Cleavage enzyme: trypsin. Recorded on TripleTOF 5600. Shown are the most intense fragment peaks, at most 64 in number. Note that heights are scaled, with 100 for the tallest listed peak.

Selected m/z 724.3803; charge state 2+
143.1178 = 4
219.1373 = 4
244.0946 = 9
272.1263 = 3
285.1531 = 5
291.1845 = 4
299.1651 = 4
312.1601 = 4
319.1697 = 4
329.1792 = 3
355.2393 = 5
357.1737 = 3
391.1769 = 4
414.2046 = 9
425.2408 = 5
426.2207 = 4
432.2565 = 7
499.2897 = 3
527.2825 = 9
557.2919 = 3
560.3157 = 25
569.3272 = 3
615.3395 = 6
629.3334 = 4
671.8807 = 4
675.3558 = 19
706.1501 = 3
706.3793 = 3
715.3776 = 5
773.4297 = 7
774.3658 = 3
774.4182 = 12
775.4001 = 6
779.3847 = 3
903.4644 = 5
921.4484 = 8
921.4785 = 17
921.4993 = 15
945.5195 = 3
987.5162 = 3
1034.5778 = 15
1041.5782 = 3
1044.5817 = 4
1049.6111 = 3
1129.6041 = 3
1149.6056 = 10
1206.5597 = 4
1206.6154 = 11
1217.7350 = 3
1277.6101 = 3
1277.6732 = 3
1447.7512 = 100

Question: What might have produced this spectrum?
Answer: GLAGDLFVDGALGSR, probability 99%

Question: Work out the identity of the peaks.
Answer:
143.1178 → a2
244.0946 → int. AGD
272.1263 → int. VDG
319.1697 → y3
329.1792 → y7-H2O++
414.2046 → b5
432.2565 → y4
499.2897 → a6
527.2825 → b6
560.3157 → y6
675.3558 → y7
715.3776 → precursor-H2O++
773.4297 → b8
774.4182 → y8
903.4644 → y9-H2O
921.4785 → y9
1034.5778 → y10
1129.6041 → b12
1149.6056 → y11
1206.6154 → y12
1277.6732 → y13